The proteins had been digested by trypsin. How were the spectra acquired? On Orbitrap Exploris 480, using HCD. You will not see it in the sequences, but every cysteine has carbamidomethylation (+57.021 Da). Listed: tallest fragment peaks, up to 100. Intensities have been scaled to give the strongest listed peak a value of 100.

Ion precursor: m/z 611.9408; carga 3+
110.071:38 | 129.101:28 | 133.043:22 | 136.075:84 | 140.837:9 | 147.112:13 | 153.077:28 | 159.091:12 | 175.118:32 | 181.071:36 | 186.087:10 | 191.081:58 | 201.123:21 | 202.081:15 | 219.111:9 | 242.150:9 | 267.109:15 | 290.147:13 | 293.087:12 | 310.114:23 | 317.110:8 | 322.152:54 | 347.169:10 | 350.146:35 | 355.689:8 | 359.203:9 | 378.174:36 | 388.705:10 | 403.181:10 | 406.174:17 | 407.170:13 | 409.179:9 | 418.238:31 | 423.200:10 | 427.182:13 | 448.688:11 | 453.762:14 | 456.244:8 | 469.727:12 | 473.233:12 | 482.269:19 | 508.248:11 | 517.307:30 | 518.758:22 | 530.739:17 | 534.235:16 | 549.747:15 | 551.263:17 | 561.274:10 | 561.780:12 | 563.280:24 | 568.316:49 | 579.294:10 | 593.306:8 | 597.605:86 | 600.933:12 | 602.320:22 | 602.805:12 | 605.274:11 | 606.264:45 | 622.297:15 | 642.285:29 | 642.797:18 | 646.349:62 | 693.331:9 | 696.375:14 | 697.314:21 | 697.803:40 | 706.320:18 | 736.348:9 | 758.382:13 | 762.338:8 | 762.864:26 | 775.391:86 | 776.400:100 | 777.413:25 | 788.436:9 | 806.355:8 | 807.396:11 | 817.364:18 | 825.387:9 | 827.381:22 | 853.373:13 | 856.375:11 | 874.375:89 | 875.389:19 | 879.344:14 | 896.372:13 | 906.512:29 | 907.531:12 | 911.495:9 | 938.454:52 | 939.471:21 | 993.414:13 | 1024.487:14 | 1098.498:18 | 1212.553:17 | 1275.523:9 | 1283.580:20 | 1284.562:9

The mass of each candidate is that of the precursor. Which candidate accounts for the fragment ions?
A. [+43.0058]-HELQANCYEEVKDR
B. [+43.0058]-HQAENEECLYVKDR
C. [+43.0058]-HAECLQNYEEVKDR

A
Tally of matched b and y ions: 24 for A, 6 for B and 13 for C.

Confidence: fairly high
What each peak is: 175.118 y1 | 290.147 y2 | 418.238 y3 | 517.307 y4 | 646.349 y5 | 775.391 y6 | 938.454 y7 | 469.727 y7^2 | 1098.498 y8 | 549.747 y8^2 | 1212.553 y9 | 1283.580 y10 | 642.285 y10^2 | 706.320 y11^2 | 762.864 y12^2 | 827.381 y13^2 | 181.071 b1 | 310.114 b2 | 423.200 b3 | 551.263 b4 | 622.297 b5 | 736.348 b6 | 896.372 b7 | 448.688 b7^2 | 758.382 y6-NH3 | 697.314 y11-H2O^2 | 697.803 y11-NH3^2 | 534.235 b4-NH3 | 605.274 b5-NH3 | 879.344 b7-NH3 | 153.077 a1 | 606.264 p-NH3^3 | 186.087 internal AN | 242.150 internal LQ | 110.071 immonium H | 133.043 immonium C(cam) | 136.075 immonium Y